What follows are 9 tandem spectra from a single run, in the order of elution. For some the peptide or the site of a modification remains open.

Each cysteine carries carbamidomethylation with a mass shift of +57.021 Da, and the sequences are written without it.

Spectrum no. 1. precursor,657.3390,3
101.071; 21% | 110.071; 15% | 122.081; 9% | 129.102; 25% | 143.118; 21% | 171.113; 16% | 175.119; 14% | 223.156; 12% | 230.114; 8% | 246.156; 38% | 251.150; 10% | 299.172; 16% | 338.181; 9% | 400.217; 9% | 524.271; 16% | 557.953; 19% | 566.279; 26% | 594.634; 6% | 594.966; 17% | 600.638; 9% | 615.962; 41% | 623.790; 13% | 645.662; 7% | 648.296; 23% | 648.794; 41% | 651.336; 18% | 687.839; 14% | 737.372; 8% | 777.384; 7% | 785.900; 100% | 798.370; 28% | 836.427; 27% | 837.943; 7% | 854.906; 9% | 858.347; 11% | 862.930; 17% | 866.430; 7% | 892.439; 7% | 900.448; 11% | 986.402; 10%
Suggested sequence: GLQTPVKDAGGGTGREAEAR, probability 90%
Precursor mass error: -1.3 ppm
Bond coverage: 9 of 19
Protein match: Synemin (SYNM, O15061)
Residues: 595-614
Species: Homo sapiens
Order not shown by the fragments: G1-L2, A9-E18
Annotated peaks:
785.900  y16^2
246.156  y2
836.427  y17^2
566.279  y12^2
101.071  Imm-Q
143.118  a2
557.953  y17^3
651.336  p-18^3
862.930  b18^2
171.113  b2
299.172  b3
175.119  y1
687.839  y14^2
623.790  y13^2
900.448  y18^2
400.217  b4
600.638  y18^3
737.372  y15^2
230.114  int(QT)
777.384  y16-17^2

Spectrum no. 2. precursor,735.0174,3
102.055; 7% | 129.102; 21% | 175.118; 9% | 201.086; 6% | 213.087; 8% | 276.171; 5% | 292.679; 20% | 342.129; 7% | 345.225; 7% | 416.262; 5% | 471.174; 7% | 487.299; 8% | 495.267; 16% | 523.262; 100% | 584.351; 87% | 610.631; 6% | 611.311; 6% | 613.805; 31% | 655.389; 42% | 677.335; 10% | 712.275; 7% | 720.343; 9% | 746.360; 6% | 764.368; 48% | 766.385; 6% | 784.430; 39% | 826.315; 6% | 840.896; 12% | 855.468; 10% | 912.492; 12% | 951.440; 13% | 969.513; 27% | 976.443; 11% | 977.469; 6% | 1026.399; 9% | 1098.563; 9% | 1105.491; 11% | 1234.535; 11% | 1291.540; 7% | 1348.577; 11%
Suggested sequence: (-17.03)-QRSPAPGSPDEEGGAEAPAAGIR, probability 99%
Precursor mass error: +0.1 ppm
Bond coverage: 15 of 22
Protein match: Synemin (SYNM, O15061)
Residues: 1042-1064
Species: Homo sapiens
Order not shown by the fragments: Q1-A5, P6-G7, P9-D10, G21-I22
Annotated peaks:
523.262  b5
584.351  y6
764.368  b8
655.389  y7
784.430  y8
969.513  y11
292.679  y6^2
495.267  a5
912.492  y10
840.896  y18^2
1234.535  b12
1105.491  b11
1348.577  b14
976.443  b10
677.335  b7
855.468  y9
1098.563  y12
720.343  y15^2
175.118  y1
487.299  y5
213.087  int(PD)
471.174  int(PDEE)
342.129  int(PDE)
345.225  y3
102.055  Imm-E
201.086  int(AE)
746.360  b8-18
416.262  y4

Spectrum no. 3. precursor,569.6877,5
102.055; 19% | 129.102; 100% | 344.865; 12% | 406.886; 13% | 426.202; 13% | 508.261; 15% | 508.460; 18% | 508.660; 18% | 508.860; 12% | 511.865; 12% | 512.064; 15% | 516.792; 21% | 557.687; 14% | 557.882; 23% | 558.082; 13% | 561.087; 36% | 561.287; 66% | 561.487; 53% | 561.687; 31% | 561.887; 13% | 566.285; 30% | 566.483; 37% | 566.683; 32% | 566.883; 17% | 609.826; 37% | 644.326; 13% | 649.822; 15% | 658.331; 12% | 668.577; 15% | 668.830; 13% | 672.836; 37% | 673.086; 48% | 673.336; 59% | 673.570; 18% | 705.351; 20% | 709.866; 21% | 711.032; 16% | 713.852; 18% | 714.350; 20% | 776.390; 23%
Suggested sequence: (+43.01)-LDKENALDRAEQAEADKKAAEDRSK, probability 90%
Precursor mass error: +0.4 ppm
Bond coverage: 8 of 24
Protein match: Tropomyosin alpha-1 chain (TPM1, P09493)
Residues: 13-37
Species: Homo sapiens
Order not shown by the fragments: L1-A6, D8-E11, A13-E14, A15-D16, A20-K25
Annotated peaks:
129.102  a1
673.336  y18^3
566.483  p-17^5 13C
609.826  y11^2
566.683  p-17^5 13C2
566.285  p-17^5
776.390  y7
516.792  y9^2
709.866  y13^2
705.351  y6
714.350  b6
102.055  Imm-E
713.852  b12^2
566.883  p-17^5 13C3
711.032  y19^3
649.822  b11^2
406.886  y11^3
344.865  y9^3

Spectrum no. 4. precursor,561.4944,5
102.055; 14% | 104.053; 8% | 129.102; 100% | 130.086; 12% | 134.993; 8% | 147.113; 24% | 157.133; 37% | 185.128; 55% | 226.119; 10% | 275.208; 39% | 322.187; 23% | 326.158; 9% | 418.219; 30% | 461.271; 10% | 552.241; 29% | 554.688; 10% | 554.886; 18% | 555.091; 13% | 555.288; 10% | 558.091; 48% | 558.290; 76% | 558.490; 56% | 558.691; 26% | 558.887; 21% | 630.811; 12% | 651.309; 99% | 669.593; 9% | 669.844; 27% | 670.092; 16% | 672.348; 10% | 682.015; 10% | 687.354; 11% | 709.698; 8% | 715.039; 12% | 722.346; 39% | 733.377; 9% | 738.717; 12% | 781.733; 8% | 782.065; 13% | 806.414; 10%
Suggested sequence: KMQMLKLDKENAIDRAEQAEADKK, probability 45%; else KMQMLKLDKENALDRAEQAEADKK, probability 45%
Leucine and isoleucine cannot be told apart here.
Annotated peaks under the best match:
129.102  y1-18
558.290  p-17^5 13C
558.490  p-17^5 13C2
558.091  p-17^5
275.208  y2
558.691  p-17^5 13C3
147.113  y1
102.055  Imm-E
782.065  b20^3 13C
130.086  y1-17
738.717  b19^3
715.039  b18^3
630.811  y11^2
687.354  y12^2
461.271  y4
682.015  y18^3
672.348  b17^3
781.733  b20^3
104.053  Imm-M

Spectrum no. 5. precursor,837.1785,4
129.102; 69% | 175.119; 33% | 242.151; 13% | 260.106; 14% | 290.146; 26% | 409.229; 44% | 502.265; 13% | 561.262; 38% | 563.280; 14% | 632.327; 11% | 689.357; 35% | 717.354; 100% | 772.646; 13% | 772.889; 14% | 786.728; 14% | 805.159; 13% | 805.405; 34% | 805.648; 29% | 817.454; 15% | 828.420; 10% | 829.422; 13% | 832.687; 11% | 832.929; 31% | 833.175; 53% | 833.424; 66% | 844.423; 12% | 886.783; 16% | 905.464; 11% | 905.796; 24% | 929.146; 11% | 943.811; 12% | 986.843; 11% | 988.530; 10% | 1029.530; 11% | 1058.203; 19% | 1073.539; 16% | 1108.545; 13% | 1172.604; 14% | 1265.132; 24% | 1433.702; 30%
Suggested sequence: KMQMLKLDKENALDRAEQAEADKKAAEDR, probability 90%
Precursor mass error: +1.0 ppm
Bond coverage: 13 of 28
Protein match: Tropomyosin alpha-1 chain (TPM1, P09493)
Residues: 7-35
Species: Homo sapiens
Order not shown by the fragments: M4-L5, K6-D8, K9-D14, R15-E20, A25-E27
Annotated peaks:
833.424  p-17^4 13C2
833.175  p-17^4 13C
409.229  y7^2
561.262  y5
689.357  y6
805.405  b21^3
175.119  y1
832.929  p-17^4
290.146  y2
1265.132  b22^2
905.796  y24^3 13C
817.454  y7
563.280  y15^3
260.106  int(MQ)
786.728  y21^3
805.159  y28^4
502.265  y9^2
844.423  y15^2
905.464  y24^3
1029.530  y27^3
632.327  b5
986.843  y26^3
929.146  b24^3
832.687  p-18^4
988.530  b8

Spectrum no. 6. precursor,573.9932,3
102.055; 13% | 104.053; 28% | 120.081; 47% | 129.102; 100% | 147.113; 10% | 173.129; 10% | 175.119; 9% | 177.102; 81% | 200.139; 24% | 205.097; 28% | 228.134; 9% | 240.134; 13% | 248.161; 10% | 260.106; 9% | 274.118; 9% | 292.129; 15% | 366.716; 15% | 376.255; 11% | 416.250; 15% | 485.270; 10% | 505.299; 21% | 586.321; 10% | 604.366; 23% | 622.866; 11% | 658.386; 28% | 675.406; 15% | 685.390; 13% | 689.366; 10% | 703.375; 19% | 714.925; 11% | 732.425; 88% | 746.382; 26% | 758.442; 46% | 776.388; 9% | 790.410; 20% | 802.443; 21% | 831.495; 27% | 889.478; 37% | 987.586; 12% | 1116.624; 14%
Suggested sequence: GFSIAKEGVVGAVEKTK, probability 99%
Precursor mass error: +0.6 ppm
Bond coverage: 14 of 16
Protein match: Gamma-synuclein (SNCG, O76070)
Residues: 7-23
Species: Homo sapiens
Order not shown by the fragments: G1-F2, K6-E7
Annotated peaks:
129.102  y1-18
732.425  y7
177.102  a2
120.081  Imm-F
758.442  y15^2
889.478  b9
205.097  b2
658.386  y13^2
831.495  y8
200.139  int(AK)
604.366  y5
505.299  y4
790.410  b8
416.250  y8^2
366.716  y7^2
292.129  b3
675.406  y6
102.055  Imm-E
987.586  y10
714.925  y14^2
622.866  y12^2
376.255  y3
147.113  y1
248.161  y2
228.134  int(VGA)
274.118  b3-18

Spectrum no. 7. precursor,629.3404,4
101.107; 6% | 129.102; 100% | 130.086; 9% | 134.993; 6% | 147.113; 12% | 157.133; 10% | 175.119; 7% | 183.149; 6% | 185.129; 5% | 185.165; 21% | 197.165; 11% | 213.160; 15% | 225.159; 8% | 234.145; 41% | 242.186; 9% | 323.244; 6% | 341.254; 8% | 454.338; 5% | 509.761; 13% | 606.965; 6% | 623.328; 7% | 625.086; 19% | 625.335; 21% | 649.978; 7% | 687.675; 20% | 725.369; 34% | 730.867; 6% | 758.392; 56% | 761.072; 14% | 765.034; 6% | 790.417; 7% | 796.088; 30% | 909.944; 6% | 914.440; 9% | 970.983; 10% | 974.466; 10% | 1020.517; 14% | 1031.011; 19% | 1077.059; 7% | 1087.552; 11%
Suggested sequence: KLVILEGELERSEERAEVAESK, probability 90%
Precursor mass error: -0.5 ppm
Bond coverage: 9 of 21
Protein match: Tropomyosin beta chain (TPM2, P07951)
Residues: 168-189
Species: Homo sapiens
Order not shown by the fragments: G7-E13, E14-E20
Annotated peaks:
129.102  y1-18
758.392  y20^3
234.145  y2
725.369  y19^3
796.088  y21^3
185.165  int(LV-28)
625.335  p-17^4 13C
687.675  y18^3
1031.011  y18^2
625.086  p-17^4
213.160  int(LV)
761.072  b20^3
509.761  y9^2
147.113  y1
1087.552  y19^2
974.466  y17^2
130.086  y1-17
242.186  b2
341.254  b3
225.159  b2-17
649.978  y17^3
909.944  y16^2
101.107  a1
323.244  b3-18
606.965  y16^3
454.338  b4

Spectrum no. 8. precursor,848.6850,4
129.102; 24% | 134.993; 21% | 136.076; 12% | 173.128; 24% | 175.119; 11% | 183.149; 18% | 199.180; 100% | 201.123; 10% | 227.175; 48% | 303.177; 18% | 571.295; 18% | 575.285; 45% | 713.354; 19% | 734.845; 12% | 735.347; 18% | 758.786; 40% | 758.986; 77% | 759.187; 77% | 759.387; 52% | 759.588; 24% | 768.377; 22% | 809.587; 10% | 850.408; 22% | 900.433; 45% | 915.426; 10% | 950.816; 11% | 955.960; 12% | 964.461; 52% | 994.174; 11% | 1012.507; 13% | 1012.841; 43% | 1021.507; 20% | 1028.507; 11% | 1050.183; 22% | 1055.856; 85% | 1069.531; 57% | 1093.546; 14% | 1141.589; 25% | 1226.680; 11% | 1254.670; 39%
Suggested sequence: LLEGEESRINLPIQTYSALN(+0.98)FRETSPEQR, probability 90%
Precursor mass error: +1.6 ppm
Bond coverage: 12 of 28
Protein match: Desmin (DES, P17661)
Residues: 408-436
Species: Homo sapiens
Order not shown by the fragments: G4-E5, E6-N10, P12-I13, T15-Y16, S17-N20, F21-E27
Annotated peaks:
199.180  a2
1055.856  y27^3
1069.531  y18^2
964.461  y16^2
227.175  b2
900.433  y15^2
575.285  y9^2
1012.841  y26^3
1254.670  b11
1141.589  b10
768.377  y13^2
713.354  y18^3
571.295  b10^2
303.177  y2
1093.546  y28^3
136.076  Imm-Y
175.119  y1
1226.680  a11
950.816  y24^3

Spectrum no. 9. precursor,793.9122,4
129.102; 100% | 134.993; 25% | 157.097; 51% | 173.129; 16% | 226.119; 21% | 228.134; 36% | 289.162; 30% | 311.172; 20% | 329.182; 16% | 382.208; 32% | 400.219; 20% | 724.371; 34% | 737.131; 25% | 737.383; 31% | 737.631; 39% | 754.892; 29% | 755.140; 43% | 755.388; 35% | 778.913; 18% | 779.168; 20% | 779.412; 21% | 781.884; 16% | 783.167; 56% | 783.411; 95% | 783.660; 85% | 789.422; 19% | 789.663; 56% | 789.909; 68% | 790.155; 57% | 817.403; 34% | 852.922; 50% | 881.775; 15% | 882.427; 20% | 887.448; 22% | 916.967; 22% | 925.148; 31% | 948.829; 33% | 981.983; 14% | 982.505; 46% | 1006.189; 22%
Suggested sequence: (+43.01)-LATALQKLEEAEKAADESERGMKVIENR, probability 90%
Precursor mass error: +0.1 ppm
Bond coverage: 11 of 27
Order not shown by the fragments: Q6-E12, E17-E26, N27-R28
Annotated peaks:
129.102  a1
789.909  p-17^4 13C
790.155  p-17^4 13C2
789.663  p-17^4
157.097  b1
852.922  y15^2
982.505  y26^3
755.140  y27^4 13C
737.631  y26^4 13C2
228.134  b2
755.388  y27^4 13C2
724.371  y12^2
817.403  y14^2
948.829  y25^3
382.208  b4-18
925.148  y24^3
737.383  y26^4 13C
289.162  y2
754.892  y27^4
737.131  y26^4
916.967  y16^2
887.448  y23^3
1006.189  y27^3
311.172  b3-18
400.219  b4
329.182  b3
781.884  y13^2

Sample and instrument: In terms of species, the sample is from Homo sapiens. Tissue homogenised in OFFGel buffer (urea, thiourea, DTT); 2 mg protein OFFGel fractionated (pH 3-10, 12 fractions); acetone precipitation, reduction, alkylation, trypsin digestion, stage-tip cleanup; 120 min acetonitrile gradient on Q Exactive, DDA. Sample conditions: run type: fraction series; material: ureter tissue; clinical group: healthy; extract: whole tissue protein extract, OFFGel isoelectric focusing prefractionation, tryptic digest; method: Q Exactive, 120 min reversed-phase gradient, DDA; fraction: OFFGel fraction 2. Cleaved with trypsin. The technique used to fragment the peptides was HCD.